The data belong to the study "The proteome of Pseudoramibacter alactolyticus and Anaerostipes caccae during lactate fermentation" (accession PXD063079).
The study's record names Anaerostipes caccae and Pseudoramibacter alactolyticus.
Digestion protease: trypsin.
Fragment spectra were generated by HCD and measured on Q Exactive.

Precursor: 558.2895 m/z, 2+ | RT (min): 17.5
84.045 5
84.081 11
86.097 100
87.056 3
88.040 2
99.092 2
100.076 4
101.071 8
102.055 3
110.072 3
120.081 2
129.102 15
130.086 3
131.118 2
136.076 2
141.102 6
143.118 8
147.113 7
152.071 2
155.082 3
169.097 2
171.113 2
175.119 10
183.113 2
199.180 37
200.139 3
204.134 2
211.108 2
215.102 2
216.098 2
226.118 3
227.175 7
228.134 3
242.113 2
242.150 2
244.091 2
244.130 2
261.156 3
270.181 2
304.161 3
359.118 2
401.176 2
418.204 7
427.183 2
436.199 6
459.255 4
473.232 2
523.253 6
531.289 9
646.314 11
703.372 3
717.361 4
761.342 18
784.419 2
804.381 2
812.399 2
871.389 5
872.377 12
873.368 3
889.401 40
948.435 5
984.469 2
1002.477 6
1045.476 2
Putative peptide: IIQDDINER, probability 99%
Modified residues: none
Precursor error: +2.3 ppm
Cleavages seen: 8 of 8
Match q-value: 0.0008
Peak annotations: 86.097 immonium L/I, 889.401 y7, 199.180 a2, 761.342 y6, 872.377 y7-NH3, 646.314 y5, 175.119 y1, 531.289 y4, 101.071 immonium Q, 227.175 b2, 418.204 y3, 1002.477 y8, 436.199 y7-H2O++, 871.389 y7-H2O, 84.045 immonium E-H2O, 228.134 IN internal, 102.055 immonium E, 200.139 IN-CO internal, 87.056 immonium N, 304.161 y2, 401.176 y3-NH3, 242.150 IQ internal, 88.040 immonium D, 216.098 QD-CO internal, 359.118 QDD internal, 984.469 y8-H2O, 244.091 QD internal